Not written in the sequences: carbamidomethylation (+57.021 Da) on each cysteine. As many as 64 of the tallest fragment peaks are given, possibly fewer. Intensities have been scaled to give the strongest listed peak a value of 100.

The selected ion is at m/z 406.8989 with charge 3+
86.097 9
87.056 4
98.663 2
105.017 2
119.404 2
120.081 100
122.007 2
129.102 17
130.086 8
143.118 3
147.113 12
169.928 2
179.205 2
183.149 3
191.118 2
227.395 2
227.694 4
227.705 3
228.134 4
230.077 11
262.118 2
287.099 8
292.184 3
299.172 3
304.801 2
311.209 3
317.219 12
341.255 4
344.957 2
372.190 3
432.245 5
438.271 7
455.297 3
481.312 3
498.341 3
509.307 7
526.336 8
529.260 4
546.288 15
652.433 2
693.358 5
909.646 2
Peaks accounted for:
86.10: imm L/I
87.06: imm N
120.08: imm F
129.10: y1-18
130.09: y1-17
147.11: y1
228.13: internal-IN
230.08: internal-ND
262.12: internal-FN
287.10: internal-NDG
299.17: internal-INA
317.22: y3
341.26: b3
432.25: y4
438.27: b4-17
455.30: b4
498.34: a5
509.31: b5-17
526.34: b5
529.26: y5-17
546.29: y5
693.36: y6
Assignment: KVINAFNDGLK
Assignment confidence: 99%
PTMs: none; Monoisotopic mass: 1217.6768 Da; Error: -1.6 ppm; Explained intensity: 84%; Bonds covered: 7 of 10; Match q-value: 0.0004; Residues whose order the peaks leave open: K1-I3, G9-L10

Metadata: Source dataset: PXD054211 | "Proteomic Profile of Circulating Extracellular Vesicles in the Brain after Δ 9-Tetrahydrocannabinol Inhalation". Sampled organism(s): Rattus norvegicus. Enzymatic digestion was performed using trypsin. For these measurements the instrument was Q Exactive HF-X.